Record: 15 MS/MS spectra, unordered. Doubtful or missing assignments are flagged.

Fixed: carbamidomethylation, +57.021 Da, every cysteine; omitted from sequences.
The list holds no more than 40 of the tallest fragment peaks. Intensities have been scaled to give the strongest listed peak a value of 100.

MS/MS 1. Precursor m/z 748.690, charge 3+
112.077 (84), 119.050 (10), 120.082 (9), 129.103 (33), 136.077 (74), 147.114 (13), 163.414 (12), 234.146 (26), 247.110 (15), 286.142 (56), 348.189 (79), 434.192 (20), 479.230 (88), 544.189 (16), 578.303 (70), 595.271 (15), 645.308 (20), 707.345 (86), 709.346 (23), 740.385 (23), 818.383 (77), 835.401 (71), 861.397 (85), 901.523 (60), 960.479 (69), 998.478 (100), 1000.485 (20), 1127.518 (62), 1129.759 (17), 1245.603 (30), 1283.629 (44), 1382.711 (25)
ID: KQ[Deamidated]DMACLIREYQEVMNSK, probability 65%; or KQDMACLIREYQEVMNSK at M+1, probability 20%; or KQDMACLIR[Deamidated]EYQEVMNSK, probability 15%
Ion assignments (top candidate): y1 (147.114), y2 (234.146), y3 (348.189), y4 (479.230), y5 (578.303), y6 (707.345), y7 (835.401), y8 (998.478), y9 (1127.518), y10 (1283.629), y1-H2O (129.103), y7-NH3 (818.383), immonium Y (136.077)

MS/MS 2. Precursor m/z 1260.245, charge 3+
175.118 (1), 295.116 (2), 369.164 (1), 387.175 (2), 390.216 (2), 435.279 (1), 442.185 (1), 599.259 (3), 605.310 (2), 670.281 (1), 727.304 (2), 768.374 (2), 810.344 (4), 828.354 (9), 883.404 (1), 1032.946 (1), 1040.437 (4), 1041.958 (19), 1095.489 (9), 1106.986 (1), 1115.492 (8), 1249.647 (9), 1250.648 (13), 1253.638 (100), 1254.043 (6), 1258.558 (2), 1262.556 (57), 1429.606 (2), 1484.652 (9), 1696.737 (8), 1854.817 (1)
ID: MDIDVILGGGRKYMFPMGTPDPEYPDDYSQGGTR, probability 90%
Cleavages seen: 12 of 33
Protein: Alkaline phosphatase, germ cell type (ALPG, P10696)
Protein's organism: Homo sapiens
Ion assignments: y4 (390.216), y6 (605.310), y7 (768.374), y8 (883.404), y10 (1095.489), y11 (1258.558), y13 (1484.652), y15 (1696.737), y17 (1854.817), y19^2+ (1041.958), y20^2+ (1115.492), y22^2+ (1262.556), y19-H2O^2+ (1032.946), y20-NH3^2+ (1106.986), y22-NH3^2+ (1254.043), int(PMGT) (387.175), int(YMF) (442.185), int(PMGTPD) (599.259)

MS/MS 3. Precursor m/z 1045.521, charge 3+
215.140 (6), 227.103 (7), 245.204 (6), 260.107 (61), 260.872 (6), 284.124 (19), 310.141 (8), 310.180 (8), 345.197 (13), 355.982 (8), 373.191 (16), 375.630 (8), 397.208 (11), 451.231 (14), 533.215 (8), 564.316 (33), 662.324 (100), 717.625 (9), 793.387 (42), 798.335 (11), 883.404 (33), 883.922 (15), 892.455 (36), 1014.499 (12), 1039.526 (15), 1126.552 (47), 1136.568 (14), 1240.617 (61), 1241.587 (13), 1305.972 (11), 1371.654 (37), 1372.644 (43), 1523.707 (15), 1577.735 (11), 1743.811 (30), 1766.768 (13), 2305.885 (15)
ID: LKQVHPDTGISSKAMGIMNSFVNDIFER, probability 90%
Cleavages seen: 8 of 27
Ion assignments: y3 (451.231), y4 (564.316), y6 (793.387), y7 (892.455), y8 (1039.526), y9 (1126.552), y11 (1371.654), y15 (1743.811), y5-NH3 (662.324), y18-H2O^2+ (1014.499), int(AMG) (260.107), int(AMGI) (373.191)

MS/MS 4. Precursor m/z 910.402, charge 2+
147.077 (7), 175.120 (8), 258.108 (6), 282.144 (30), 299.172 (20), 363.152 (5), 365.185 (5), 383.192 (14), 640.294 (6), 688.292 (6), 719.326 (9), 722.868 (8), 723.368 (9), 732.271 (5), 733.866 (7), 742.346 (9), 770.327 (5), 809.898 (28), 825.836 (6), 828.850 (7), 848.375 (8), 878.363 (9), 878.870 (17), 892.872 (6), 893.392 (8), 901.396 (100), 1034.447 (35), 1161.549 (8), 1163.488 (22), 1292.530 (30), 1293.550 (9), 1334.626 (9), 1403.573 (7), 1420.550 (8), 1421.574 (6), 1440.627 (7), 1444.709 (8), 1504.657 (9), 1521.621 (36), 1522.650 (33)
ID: [Acetyl]-QKTQEEGEERAESEQ, probability 99%
Cleavages seen: 8 of 14
Protein: Diablo IAP-binding mitochondrial protein (DIABLO, Q9NR28)
Protein's organism: Homo sapiens
Ion assignments: y1 (147.077), y3 (363.152), y6 (719.326), y7 (848.375), y9 (1034.447), y10 (1163.488), y11 (1292.530), y13 (1521.621), b2 (299.172), y2-H2O (258.108), y12-NH3 (1403.573), b2-NH3 (282.144), b3-NH3 (383.192), b5-NH3 (640.294), b12-NH3 (1440.627), b14-NH3^2+ (828.850), precursor-H2O^2+ (901.396)

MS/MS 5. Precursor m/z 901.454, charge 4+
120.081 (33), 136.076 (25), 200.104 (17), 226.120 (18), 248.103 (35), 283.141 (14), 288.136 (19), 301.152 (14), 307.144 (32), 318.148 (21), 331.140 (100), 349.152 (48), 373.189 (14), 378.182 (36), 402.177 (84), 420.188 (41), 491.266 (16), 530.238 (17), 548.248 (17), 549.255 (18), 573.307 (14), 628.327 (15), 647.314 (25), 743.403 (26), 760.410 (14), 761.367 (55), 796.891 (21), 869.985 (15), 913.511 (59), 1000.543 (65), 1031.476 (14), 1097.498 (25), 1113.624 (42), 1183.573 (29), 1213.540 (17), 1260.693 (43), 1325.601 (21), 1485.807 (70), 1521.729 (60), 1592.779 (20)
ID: [Carbamyl]-GFTAQVIILNHPGQISAGYAPVLDCHTAHIACK, probability 90%
Cleavages seen: 15 of 32
Protein: Elongation factor 1-alpha 1 (EEF1A1, P68104)
Protein's organism: Homo sapiens
Ion assignments: y2 (307.144), y3 (378.182), y4 (491.266), y5 (628.327), y9 (1097.498), y9^2+ (549.255), y11 (1325.601), y13 (1521.729), y13^2+ (761.367), y14 (1592.779), y14^2+ (796.891), y22^2+ (1183.573), b2 (248.103), b3 (349.152), b4 (420.188), b5 (548.248), b6 (647.314), b7 (760.410), b3-H2O (331.140), b4-H2O (402.177), b5-H2O (530.238), int(AQ) (200.104), int(PGQ) (283.141), int(TAQ) (301.152), immonium F (120.081), immonium Y (136.076)

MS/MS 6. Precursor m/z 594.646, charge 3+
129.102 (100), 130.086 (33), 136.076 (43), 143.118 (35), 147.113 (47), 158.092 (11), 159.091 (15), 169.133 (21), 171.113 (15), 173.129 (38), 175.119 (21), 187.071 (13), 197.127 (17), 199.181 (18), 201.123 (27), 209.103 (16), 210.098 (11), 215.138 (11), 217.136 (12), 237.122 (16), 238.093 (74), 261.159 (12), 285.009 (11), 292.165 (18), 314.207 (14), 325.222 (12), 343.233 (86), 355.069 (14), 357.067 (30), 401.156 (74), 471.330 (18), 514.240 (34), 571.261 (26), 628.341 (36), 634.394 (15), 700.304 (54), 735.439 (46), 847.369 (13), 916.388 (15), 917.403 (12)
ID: [Carbamyl]-GHYLGEFSITYKPVK, probability 99%
Cleavages seen: 11 of 14
Protein: Small ribosomal subunit protein uS19 (RPS15, P62841)
Protein's organism: Homo sapiens
Ion assignments: y1 (147.113), y3 (343.233), y4 (471.330), y5 (634.394), y6 (735.439), b2 (238.093), b3 (401.156), b4 (514.240), b5 (571.261), b6 (700.304), b7 (847.369), y1-H2O (129.102), y1-NH3 (130.086), y3-H2O (325.222), b8-H2O (916.388), a2 (210.098), int(LG-CO) (143.118), int(PV-CO) (169.133), int(LG) (171.113), int(SI-CO) (173.129), int(GE) (187.071), int(PV) (197.127), int(SI) (201.123), int(IT) (215.138), int(YK) (292.165), immonium Y (136.076)

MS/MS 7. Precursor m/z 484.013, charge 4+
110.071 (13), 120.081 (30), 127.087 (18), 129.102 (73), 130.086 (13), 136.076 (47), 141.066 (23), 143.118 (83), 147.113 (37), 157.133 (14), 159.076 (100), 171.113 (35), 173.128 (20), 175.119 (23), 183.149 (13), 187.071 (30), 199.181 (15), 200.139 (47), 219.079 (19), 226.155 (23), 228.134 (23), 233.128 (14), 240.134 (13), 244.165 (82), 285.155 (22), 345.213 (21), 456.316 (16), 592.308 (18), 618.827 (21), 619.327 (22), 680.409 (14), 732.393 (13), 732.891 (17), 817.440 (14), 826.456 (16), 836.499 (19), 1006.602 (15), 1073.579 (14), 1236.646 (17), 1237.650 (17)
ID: DALGLNIYEKDDKLTPK, probability 99%
Cleavages seen: 8 of 16
Protein: Ezrin (EZR, P15311)
Protein's organism: Homo sapiens
Ion assignments: y1 (147.113), y2 (244.165), y3 (345.213), y9 (1073.579), y10 (1236.646), y10^2+ (618.827), y12^2+ (732.393), y14^2+ (817.440), b2 (187.071), y1-H2O (129.102), y1-NH3 (130.086), y2-H2O (226.155), a2 (159.076), int(GLN) (285.155), immonium Y (136.076), y10^2+ isotope (619.327), y12^2+ isotope (732.891), y10 isotope (1237.650)

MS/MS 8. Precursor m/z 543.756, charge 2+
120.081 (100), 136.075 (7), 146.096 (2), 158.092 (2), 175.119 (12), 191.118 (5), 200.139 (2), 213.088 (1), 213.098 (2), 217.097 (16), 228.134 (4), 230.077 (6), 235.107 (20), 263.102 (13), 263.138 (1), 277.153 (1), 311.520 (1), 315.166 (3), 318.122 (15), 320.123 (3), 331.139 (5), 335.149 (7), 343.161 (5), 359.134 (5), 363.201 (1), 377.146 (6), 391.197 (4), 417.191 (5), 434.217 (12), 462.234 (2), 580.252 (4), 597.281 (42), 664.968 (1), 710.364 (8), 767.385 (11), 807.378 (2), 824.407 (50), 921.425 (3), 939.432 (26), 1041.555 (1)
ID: FDGGIYVCR, probability 99%
Cleavages seen: 8 of 8
Protein: Myosin-binding protein C, cardiac-type (MYBPC3, Q14896)
Protein's organism: Homo sapiens
Ion assignments: y1 (175.119), y2 (335.149), y3 (434.217), y4 (597.281), y5 (710.364), y6 (767.385), y7 (824.407), y8 (939.432), b2 (263.102), b3 (320.123), b4 (377.146), y1-NH3 (158.092), y2-NH3 (318.122), y3-NH3 (417.191), y4-NH3 (580.252), y7-NH3 (807.378), y8-H2O (921.425), b4-H2O (359.134), a2 (235.107), int(GGI) (228.134), int(DGG) (230.077), int(YV) (263.138), int(IY) (277.153), int(DGGI) (343.161), int(GGIY) (391.197), immonium F (120.081), immonium Y (136.075)

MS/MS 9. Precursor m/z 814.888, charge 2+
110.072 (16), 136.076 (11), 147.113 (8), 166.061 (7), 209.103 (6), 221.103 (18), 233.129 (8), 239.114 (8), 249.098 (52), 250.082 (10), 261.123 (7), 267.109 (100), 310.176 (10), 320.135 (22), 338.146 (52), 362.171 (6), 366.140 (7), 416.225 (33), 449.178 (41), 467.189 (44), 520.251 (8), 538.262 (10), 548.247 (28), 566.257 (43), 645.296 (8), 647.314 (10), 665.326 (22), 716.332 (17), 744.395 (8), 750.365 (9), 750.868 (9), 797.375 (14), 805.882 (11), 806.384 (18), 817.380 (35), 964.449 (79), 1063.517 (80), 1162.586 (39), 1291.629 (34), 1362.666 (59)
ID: EHAEVVFTANDSGPR, probability 99%
Cleavages seen: 10 of 14
Protein: Transthyretin (TTR, P02766)
Protein's organism: Homo sapiens
Ion assignments: y4 (416.225), y6 (645.296), y7 (716.332), y8 (817.380), y9 (964.449), y10 (1063.517), y11 (1162.586), y12 (1291.629), y13 (1362.666), y14^2+ (750.365), b2 (267.109), b3 (338.146), b4 (467.189), b5 (566.257), b6 (665.326), b2-H2O (249.098), b3-H2O (320.135), b4-H2O (449.178), b5-H2O (548.247), b6-H2O (647.314), a2 (239.114), a5 (538.262), precursor-H2O^2+ (805.882), int(HA) (209.103), immonium H (110.072), y14^2+ isotope (750.868), precursor-H2O^2+ isotope (806.384)

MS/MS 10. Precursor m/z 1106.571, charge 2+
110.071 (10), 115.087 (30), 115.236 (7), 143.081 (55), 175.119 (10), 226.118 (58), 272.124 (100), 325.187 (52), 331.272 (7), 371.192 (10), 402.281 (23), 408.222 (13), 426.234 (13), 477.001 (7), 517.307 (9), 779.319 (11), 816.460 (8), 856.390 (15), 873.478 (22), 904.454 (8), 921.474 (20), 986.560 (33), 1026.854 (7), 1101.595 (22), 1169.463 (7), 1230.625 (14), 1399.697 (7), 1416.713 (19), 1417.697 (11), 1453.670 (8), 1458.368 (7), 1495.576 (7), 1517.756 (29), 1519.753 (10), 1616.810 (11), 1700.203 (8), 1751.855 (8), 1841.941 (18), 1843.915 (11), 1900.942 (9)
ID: [Carbamyl]-VEVPQVTWEDIGGLEDVKR, probability 99%
Cleavages seen: 14 of 18
Protein: Transitional endoplasmic reticulum ATPase (VCP, P55072)
Protein's organism: Homo sapiens
Ion assignments: y1 (175.119), y3 (402.281), y4 (517.307), y7 (816.460), y8 (873.478), y9 (986.560), y10 (1101.595), y11 (1230.625), y12 (1416.713), y13 (1517.756), y14 (1616.810), y16 (1841.941), y16^2+ (921.474), b1 (143.081), b2 (272.124), b3 (371.192), y12-NH3 (1399.697), a1 (115.087), int(PQ) (226.118), int(VPQ) (325.187), int(PQVT) (426.234)

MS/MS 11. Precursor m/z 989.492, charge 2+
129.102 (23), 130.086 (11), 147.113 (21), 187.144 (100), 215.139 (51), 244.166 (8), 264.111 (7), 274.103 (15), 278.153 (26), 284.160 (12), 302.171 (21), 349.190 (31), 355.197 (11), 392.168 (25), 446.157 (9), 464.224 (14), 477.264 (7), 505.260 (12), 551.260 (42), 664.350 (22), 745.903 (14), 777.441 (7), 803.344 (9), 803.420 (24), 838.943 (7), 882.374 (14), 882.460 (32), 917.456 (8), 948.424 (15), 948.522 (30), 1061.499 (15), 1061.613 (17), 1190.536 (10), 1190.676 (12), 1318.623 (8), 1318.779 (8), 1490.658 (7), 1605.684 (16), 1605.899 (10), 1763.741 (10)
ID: TISAN[Deamidated]GDKEIGNIISDAMK, probability 70%; or TISANGDKEIGN[Deamidated]IISDAMK, probability 20%
Protein: 60 kDa heat shock protein, mitochondrial (HSPD1, P10809)
Protein's organism: Homo sapiens
Ion assignments (top candidate): y1 (147.113), y2 (278.153), y3 (349.190), b2 (215.139), b3 (302.171), y1-H2O (129.102), y1-NH3 (130.086), b3-H2O (284.160), b4-H2O (355.197), a2 (187.144), int(SAN[Deamidated]) (274.103)

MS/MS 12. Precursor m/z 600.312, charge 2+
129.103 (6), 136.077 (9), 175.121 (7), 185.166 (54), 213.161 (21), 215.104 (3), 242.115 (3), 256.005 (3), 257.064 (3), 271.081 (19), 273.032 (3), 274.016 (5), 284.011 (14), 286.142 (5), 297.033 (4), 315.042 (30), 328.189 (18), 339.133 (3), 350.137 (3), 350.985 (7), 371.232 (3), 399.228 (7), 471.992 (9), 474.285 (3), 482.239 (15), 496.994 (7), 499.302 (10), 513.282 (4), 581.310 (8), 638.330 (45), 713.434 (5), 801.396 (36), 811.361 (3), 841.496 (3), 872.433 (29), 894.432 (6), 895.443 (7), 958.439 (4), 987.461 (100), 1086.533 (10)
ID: IVDAYGVGSYR, probability 99%
Cleavages seen: 8 of 10
Ion assignments: y1 (175.121), y4 (482.239), y5 (581.310), y6 (638.330), y7 (801.396), y8 (872.433), y9 (987.461), y10 (1086.533), b2 (213.161), b3 (328.189), b4 (399.228), a2 (185.166), a4 (371.232), int(VD) (215.104), int(VDA) (286.142), int(DAY) (350.137), immonium Y (136.077)

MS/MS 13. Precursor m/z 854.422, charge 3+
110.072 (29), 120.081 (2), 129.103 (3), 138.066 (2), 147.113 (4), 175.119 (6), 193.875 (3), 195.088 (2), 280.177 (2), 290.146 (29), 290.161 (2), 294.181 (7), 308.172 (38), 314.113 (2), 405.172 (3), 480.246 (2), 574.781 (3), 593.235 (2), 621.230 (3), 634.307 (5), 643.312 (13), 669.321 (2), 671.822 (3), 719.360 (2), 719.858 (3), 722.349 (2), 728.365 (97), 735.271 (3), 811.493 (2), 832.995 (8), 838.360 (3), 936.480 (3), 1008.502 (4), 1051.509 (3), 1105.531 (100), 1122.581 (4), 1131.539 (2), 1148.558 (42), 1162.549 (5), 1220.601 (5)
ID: NTFHQYSVKLGHPDTLNQGEFK at M+1, probability 55%; or N[Deamidated]TFHQYSVKLGHPDTLNQGEFK, probability 20%; or NTFHQ[Deamidated]YSVKLGHPDTLNQGEFK, probability 15%
Protein: Protein S100-A9 (S100A9, P06702)
Protein's organism: Homo sapiens
Ion assignments (top candidate): y1 (147.113), y2 (294.181), y4 (480.246), y6 (722.349), y8 (936.480), y9 (1051.509), y10 (1148.558), y10^2+ (574.781), y11^2+ (643.312), y12^2+ (671.822), y13^2+ (728.365), y1-H2O (129.103), y10-NH3 (1131.539), y11-H2O^2+ (634.307), y13-H2O^2+ (719.360), y13-NH3^2+ (719.858), int(GH) (195.088), int(LGH) (308.172), int(PDTLNQ) (669.321), immonium H (110.072), immonium F (120.081)

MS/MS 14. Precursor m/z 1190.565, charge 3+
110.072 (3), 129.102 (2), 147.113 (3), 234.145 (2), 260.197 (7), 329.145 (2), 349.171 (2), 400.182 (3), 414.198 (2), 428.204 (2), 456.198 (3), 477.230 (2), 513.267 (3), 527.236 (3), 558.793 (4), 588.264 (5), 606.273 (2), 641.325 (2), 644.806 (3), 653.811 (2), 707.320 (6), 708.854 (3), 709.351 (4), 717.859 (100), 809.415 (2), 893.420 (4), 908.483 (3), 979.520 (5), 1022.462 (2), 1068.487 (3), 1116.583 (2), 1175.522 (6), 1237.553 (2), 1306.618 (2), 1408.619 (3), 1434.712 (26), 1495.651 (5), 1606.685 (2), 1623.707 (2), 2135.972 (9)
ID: FYPREAKVQWKVDNALQSGNSQESVTEQDSK at M+1, probability 55%; or FYPREAKVQ[Deamidated]WKVDNALQSGNSQESVTEQDSK, probability 30%; or FYPREAKVQWKVDN[Deamidated]ALQSGNSQESVTEQDSK, probability 5%
Ion assignments (top candidate): y1 (147.113), y2 (234.145), y3 (349.171), y4 (477.230), y5 (606.273), y6 (707.320), y8 (893.420), y9 (1022.462), y11 (1237.553), y13 (1408.619), y14 (1495.651), y15 (1623.707), y20 (2135.972), y20^2+ (1068.487), y1-H2O (129.102), y5-H2O (588.264), y15-NH3 (1606.685), int(VDN) (329.145), int(VDNA) (400.182), int(DNAL) (414.198)

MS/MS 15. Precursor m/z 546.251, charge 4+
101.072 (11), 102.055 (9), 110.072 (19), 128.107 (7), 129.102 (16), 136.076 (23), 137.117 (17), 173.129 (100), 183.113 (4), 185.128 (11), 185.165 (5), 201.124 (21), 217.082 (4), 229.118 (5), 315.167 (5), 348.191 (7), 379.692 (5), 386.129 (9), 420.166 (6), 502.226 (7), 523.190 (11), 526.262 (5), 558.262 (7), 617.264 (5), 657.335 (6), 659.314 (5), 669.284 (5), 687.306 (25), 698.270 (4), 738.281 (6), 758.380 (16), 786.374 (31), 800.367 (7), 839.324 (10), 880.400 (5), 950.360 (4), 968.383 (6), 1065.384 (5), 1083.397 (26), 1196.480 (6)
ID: TVETRDGQVIN[Deamidated]ETSQHHDD, probability 90%
Cleavages seen: 8 of 18
Protein: Vimentin (VIM, P08670)
Protein's organism: Homo sapiens
Ion assignments: y3 (386.129), y4 (523.190), y6 (738.281), y7 (839.324), y7^2+ (420.166), y8 (968.383), y9 (1083.397), y10 (1196.480), b2 (201.124), y8-H2O (950.360), y9-H2O (1065.384), b2-H2O (183.113), a2 (173.129), int(VE) (229.118), int(ETRD) (502.226), immonium Q (101.072), immonium E (102.055), immonium H (110.072)

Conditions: Source organism: Homo sapiens. Fragmentation = HCD.